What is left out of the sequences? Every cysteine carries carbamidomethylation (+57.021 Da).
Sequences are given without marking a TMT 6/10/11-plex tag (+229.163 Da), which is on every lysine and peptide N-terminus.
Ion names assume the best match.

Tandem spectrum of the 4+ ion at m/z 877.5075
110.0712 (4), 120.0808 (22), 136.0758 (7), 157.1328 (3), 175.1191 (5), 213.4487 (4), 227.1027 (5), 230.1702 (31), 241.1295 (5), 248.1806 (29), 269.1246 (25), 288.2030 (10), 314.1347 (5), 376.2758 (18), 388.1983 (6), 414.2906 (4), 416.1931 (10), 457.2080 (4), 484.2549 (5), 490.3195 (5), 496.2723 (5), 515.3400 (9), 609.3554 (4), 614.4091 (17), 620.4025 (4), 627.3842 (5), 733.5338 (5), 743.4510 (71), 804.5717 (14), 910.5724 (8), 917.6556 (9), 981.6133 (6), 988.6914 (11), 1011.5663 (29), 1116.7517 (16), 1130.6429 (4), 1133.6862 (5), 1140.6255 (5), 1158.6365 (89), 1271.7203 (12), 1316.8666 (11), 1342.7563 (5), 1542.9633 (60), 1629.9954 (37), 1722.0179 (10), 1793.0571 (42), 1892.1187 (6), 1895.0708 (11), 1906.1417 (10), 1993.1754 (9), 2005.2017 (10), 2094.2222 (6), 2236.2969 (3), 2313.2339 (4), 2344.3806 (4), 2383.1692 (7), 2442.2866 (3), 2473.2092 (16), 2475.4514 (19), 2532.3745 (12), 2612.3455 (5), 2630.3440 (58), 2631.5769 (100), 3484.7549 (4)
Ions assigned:
  376.2758 y1 +K
  733.5338 y2 +K
  804.5717 y3 +A
  917.6556 y4 +I
  988.6914 y5 +A
  1116.7517 y6 +Q
  1316.8666 y8 +SI
  1542.9633 y10 +PE
  1629.9954 y11 +S
  1793.0571 y12 +Y
  1906.1417 y13 +L
  1993.1754 y14 +S
  2094.2222 y15 +T
  2236.2969 y17 +AA
  515.3400 b3 +VSV
  614.4091 b4 +V
  743.4510 b5 +E
  1011.5663 b8 +PGN
  1158.6365 b9 +F
  1271.7203 b10 +I
  1342.7563 b11 +A
  1140.6255 b9-H2O
  1130.6429 a9
  227.1027 internal EP
  269.1246 internal PGN
  314.1347 internal SPE
  416.1931 internal PGNF
  120.0808 imm. F
  136.0758 imm. Y
  230.1702 whole tag
Likeliest peptide: VSVVEPGNFIAATSLYSPESIQAIAKK [secure]
Modified residues: only the fixed ones; Elemental formula: C152[13C]12H267N34[15N]3O46; Calculated mass: 3506.0005 Da; Share of listed intensity explained: 61%; Source protein: D-beta-hydroxybutyrate dehydrogenase, mitochondrial (BDH1, Q02338); Location: 233-259; Residues the ladder does not order: V1-V3, P6-N8, P18-E19, S20-I21

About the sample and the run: Sample: Homo sapiens. Conditions of this sample: material: esophageal biopsy; multiplexed: Barrett's esophagus, paired adjacent normal and non-Barrett's control biopsies. Protease: trypsin. Data acquired on Q Exactive HF-X. Where isotope peaks gave a fragment's charge, it was converted to its singly charged m/z.